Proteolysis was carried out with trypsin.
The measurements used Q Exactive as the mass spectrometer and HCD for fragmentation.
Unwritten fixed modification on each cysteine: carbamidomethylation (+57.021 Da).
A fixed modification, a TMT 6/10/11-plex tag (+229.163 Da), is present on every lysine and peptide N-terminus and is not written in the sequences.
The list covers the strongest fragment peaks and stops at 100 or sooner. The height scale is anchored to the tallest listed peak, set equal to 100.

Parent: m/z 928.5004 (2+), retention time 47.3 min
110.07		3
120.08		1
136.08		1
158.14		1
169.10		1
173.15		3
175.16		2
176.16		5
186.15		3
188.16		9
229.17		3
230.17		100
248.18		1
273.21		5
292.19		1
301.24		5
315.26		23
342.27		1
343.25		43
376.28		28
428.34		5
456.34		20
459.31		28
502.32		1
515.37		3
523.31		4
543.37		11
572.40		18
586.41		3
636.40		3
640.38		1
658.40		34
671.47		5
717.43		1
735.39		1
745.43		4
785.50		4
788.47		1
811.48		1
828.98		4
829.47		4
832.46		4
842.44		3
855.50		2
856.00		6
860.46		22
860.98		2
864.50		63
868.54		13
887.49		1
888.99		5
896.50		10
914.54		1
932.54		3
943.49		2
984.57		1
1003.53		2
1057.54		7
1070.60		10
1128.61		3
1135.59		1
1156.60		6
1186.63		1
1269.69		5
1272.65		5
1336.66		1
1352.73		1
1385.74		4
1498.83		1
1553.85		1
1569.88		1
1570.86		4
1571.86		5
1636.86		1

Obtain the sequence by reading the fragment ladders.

The 2+ precursor at m/z 928.5004 corresponds to a neutral mass of 1854.986 Da.

The y series is read from the C-terminus and starts from water plus a proton (19.018):
y1 376.28: +357.26 = K(+229.16)
y2 523.31: +147.03 = M(+15.99)
y3 636.40: +113.09 = L/I
Between the last y ion and the whole peptide (MH+): 1219.59 = unidentified residues

b ladder as read from the N-terminus, with a proton (1.007) as the base:
b1 343.25: +342.24 = L/I with the terminal +229.16
b2 456.34: +113.09 = L/I
b3 543.37: +87.03 = S
b4 658.40: +115.03 = D
b5 745.43: +87.03 = S
b6 860.46: +115.03 = D

Across the two ladders, b 860.46 to the complement of y 636.40: 360.14 = unidentified residues

So far the sequence reads LLSDSD[gap 360.14]LM[Oxidation]K, with masses in place of the unread parts. L = Leu or Ile.

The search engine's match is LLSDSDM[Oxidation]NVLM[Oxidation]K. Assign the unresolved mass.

- M[Oxidation]NV: calculated 360.147, observed 360.14
Peptide mass: 1854.984 Da (calculated).

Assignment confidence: 0.99
Fragment ions:
mz,ion
230.17,intact tag
343.25,b1
658.40,b4
459.31,y2-CH4SO
376.28,y1
315.26,a1
860.46,b6
456.34,b2
572.40,y3-CH4SO
543.37,b3
896.50,prec-CH4SO 2+
1057.54,b8-CH4SO
1156.60,b9-CH4SO
671.47,y4-CH4SO
428.34,a2
1269.69,b10-CH4SO
832.46,a6
523.31,y2
745.43,b5
785.50,y5-CH4SO
932.54,y6-CH4SO
515.37,a3
636.40,y3
842.44,b6-H2O
943.49,b7-CH4SO
1336.66,y10-CH4SO
640.38,b4-H2O
717.43,a5